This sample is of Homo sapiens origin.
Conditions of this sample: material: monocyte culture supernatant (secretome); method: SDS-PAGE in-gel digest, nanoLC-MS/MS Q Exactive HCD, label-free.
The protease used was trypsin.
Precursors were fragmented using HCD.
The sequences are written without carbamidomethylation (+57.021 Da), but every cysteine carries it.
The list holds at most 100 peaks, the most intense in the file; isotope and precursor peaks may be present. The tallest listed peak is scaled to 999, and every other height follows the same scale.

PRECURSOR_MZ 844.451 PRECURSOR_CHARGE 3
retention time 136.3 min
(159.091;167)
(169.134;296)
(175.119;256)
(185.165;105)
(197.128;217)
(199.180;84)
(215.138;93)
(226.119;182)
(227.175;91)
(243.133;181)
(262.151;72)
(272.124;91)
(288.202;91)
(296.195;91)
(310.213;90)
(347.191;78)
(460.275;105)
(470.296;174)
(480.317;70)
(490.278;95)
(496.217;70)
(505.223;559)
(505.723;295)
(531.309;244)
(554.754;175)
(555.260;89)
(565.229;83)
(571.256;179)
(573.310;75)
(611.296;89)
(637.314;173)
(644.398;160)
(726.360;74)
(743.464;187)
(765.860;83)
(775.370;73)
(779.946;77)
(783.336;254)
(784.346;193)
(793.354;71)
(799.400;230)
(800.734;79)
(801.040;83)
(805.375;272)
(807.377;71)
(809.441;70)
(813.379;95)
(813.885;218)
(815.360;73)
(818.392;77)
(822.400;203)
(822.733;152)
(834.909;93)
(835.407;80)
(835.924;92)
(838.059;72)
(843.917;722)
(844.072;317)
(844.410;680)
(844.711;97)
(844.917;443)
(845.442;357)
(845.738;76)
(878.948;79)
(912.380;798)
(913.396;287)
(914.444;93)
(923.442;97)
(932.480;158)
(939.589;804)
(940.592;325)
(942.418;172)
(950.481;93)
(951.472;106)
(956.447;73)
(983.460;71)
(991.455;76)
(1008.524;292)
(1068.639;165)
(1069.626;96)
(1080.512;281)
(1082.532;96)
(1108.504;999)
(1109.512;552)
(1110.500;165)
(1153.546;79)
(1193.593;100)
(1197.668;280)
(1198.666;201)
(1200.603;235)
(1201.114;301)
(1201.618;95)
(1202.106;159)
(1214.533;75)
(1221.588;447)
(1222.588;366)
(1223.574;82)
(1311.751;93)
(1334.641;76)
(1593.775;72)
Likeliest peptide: [Acetyl]-AWRDPDEPVLLEEPVVLALAEK 0.99
Modified residues: acetylation on the N-terminus
Backbone bonds with an ion: 13 of 21
Protein: Aldo-keto reductase family 1 member A1 (AKR1A1, P14550)
Neutral mass: 2530.331 Da
Residues whose order the peaks leave open: A1-D4, P5-D6, P14-V15, A20-K22
Explained peaks:
W immonium: 159.091
int PV-CO: 169.134
int PV: 197.128
int LL-CO: 199.180
int LE-CO: 215.138
int LL: 227.175
int LE: 243.133
int PVV: 296.195
int PVL: 310.213
y(3): 347.191
y(4): 460.275
y(9)²⁺: 470.296
int PVVLA: 480.317
b(8)-H2O²⁺: 496.217
b(8)²⁺: 505.223
b(8)²⁺+i: 505.723
y(5): 531.309
b(9)²⁺: 554.754
b(9)²⁺+i: 555.260
b(4): 571.256
b(10)²⁺: 611.296
y(6): 644.398
y(7): 743.464
b(6): 783.336
b(6)+i: 784.346
b(7): 912.380
y(9): 939.589
y(9)+i: 940.592
a(9): 1080.512
b(9): 1108.504
b(9)+i: 1109.512
a(10): 1193.593
y(11): 1197.668
y(11)+i: 1198.666
b(10): 1221.588
b(10)+i: 1222.588